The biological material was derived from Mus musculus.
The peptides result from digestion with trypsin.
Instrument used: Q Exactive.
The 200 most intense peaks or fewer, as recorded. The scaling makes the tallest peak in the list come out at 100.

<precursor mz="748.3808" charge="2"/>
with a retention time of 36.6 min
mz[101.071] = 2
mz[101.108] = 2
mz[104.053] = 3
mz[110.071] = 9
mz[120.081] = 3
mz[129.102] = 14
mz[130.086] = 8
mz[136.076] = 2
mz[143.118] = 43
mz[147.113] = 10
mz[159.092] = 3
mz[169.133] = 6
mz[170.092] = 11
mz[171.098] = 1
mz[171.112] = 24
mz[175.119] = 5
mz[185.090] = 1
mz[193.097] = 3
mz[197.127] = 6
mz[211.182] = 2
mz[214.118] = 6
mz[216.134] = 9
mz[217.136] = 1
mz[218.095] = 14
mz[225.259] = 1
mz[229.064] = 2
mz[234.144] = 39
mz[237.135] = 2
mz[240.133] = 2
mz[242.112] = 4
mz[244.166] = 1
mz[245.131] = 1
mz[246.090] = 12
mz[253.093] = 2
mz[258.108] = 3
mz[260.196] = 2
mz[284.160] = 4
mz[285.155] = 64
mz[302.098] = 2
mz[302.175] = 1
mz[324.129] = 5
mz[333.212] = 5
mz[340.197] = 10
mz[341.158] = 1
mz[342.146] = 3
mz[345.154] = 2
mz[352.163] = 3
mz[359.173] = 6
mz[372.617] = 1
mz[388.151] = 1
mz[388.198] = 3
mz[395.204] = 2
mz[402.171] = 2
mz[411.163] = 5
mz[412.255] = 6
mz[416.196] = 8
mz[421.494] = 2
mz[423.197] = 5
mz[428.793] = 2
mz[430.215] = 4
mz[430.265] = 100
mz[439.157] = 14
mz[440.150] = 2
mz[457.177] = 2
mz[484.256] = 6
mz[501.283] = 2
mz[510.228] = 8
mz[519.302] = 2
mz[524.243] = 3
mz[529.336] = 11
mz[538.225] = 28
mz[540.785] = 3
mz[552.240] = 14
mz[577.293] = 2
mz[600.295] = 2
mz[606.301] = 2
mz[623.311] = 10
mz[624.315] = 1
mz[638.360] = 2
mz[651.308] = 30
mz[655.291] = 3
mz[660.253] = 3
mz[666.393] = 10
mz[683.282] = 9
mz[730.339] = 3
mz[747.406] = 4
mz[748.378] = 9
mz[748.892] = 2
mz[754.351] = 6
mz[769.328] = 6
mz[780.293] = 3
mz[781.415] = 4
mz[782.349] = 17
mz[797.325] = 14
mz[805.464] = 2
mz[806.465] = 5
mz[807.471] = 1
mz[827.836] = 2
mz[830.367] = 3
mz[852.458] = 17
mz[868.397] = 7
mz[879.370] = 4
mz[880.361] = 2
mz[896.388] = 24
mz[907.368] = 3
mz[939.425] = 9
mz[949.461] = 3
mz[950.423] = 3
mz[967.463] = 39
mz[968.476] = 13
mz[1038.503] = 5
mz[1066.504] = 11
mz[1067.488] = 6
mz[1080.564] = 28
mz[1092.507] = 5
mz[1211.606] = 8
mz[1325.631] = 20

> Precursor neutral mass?
Computed: 1494.747 Da. Method: (m/z − 1.00728) × 2.

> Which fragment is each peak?
y1 +K (147.113), y2 +S (234.144), y3 +V (333.212), y4 +P (430.265), y5 +V (529.336), y6 +H (666.393), y7 +D (781.415), y8 +A (852.458), y10 +LD (1080.564), y10++ (540.785), y11 +M (1211.606), y11++ (606.301), y12 +N (1325.631), b2 +AV (171.112), b3 +N (285.155), b4 +M (416.196), b8 (830.367), b10 +HV (1066.504), y1-H2O (129.102), y1-NH3 (130.086), y2-H2O (216.134), y4-H2O (412.255), y9-H2O (949.461), a2 (143.118), a4 (388.198), a10 (1038.503), prec++ (748.378), internal VP-CO (169.133), internal VP (197.127), internal VN (214.118), internal ML-CO (217.136), internal NM-CO (218.095), internal HV (237.135), internal ML (245.131), internal NM (246.090), internal DH (253.093), internal PVS (284.160), internal DAD (302.098), internal ADH (324.129), internal DHV (352.163), internal NML (359.173), internal ADHV (423.197), internal DADH (439.157), Imm-K (101.108), Imm-M (104.053), Imm-H (110.071)

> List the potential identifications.
AVNMLDADHVPVSK
Chance of being right: 99%

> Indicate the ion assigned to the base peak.
That peak, m/z 430.265, is y4: the last 4 residues (PVSK), charge 1+.

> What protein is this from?
Plakophilin-2 (Pkp2, Q9CQ73), residues 314 to 327.